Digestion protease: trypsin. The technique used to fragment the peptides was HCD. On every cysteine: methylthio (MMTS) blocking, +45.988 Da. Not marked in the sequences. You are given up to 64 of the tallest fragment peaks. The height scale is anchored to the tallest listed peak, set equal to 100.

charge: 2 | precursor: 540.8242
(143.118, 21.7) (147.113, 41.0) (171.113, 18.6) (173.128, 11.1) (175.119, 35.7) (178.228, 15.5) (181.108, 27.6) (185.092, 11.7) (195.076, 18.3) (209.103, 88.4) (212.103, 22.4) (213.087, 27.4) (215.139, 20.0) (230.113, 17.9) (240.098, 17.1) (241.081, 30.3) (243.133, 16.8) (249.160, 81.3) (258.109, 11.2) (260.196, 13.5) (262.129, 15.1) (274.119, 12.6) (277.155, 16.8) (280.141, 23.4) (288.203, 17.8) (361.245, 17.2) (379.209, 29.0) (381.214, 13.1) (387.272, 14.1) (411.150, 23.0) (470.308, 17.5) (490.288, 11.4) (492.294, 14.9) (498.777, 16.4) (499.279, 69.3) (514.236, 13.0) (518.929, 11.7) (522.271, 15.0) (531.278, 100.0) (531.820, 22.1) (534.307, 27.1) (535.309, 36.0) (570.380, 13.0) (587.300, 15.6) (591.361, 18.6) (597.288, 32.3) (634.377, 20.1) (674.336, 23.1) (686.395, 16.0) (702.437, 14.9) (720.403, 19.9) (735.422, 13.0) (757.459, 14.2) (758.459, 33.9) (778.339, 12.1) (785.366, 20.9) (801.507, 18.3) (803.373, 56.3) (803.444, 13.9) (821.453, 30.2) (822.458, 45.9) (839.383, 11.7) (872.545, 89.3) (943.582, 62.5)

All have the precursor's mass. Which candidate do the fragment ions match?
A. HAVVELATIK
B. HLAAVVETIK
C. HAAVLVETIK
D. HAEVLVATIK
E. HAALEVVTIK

It's C: HAAVLVETIK. Matched b and y fragment ions: 8 for A, 9 for B, 15 for C, 8 for D and 11 for E.

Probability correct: 0.99
Peaks accounted for:
m/z 147.113: y1
m/z 181.108: a2
m/z 209.103: b2
m/z 260.196: y2
m/z 262.129: b3-H2O
m/z 280.141: b3
m/z 361.245: y3
m/z 379.209: b4
m/z 490.288: y4
m/z 492.294: b5
m/z 531.820: p-H2O^2
m/z 591.361: b6
m/z 702.437: y6
m/z 720.403: b7
m/z 801.507: y7
m/z 803.444: b8-H2O
m/z 821.453: b8
m/z 872.545: y8
m/z 943.582: y9